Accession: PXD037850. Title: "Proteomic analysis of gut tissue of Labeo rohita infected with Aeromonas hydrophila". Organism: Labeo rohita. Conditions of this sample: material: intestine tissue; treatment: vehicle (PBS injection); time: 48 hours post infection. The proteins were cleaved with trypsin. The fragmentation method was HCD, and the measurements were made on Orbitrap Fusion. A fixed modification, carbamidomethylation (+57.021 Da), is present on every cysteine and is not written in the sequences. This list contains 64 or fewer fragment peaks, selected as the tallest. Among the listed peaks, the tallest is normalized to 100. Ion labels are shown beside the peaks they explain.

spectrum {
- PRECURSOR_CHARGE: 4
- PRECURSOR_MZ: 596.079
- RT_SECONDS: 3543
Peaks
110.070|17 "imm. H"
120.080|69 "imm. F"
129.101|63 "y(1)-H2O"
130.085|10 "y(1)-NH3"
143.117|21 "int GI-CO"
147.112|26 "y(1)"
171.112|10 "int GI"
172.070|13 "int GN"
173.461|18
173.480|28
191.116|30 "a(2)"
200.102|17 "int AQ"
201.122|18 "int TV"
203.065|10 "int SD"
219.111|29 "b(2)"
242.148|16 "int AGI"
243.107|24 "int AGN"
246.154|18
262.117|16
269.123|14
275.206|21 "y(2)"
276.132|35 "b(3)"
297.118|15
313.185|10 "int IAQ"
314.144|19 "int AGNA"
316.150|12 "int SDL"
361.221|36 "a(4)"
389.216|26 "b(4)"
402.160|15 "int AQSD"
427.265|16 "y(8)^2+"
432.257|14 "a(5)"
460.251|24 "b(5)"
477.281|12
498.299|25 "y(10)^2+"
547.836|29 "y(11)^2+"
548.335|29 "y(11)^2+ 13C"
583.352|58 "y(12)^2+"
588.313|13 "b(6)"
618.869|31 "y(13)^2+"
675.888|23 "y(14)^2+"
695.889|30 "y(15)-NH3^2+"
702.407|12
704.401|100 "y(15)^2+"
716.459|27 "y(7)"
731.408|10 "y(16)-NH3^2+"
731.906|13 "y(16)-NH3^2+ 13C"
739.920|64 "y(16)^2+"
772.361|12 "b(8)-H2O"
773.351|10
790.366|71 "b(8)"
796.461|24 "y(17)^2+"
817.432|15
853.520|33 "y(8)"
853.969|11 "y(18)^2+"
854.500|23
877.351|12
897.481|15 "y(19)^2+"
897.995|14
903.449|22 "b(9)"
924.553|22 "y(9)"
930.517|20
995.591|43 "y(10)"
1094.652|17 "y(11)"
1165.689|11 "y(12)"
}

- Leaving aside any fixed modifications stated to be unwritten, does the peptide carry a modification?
  Nope.

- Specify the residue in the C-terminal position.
  Lysine, i.e. K.

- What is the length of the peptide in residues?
  Peptide length = 25 residues.

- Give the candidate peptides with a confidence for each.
  FAGIAQSDLAGNAAVAAHGATVLKK
Confidence in the match: 99%

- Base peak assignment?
  Identity of m/z 704.401: y(15)^2+ - the last 15 residues (GNAAVAAHGATVLKK), charge 2+.

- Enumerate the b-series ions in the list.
  b2, b3, b4, b5, b6, b8 and b9.

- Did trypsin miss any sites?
  1 found, after K24.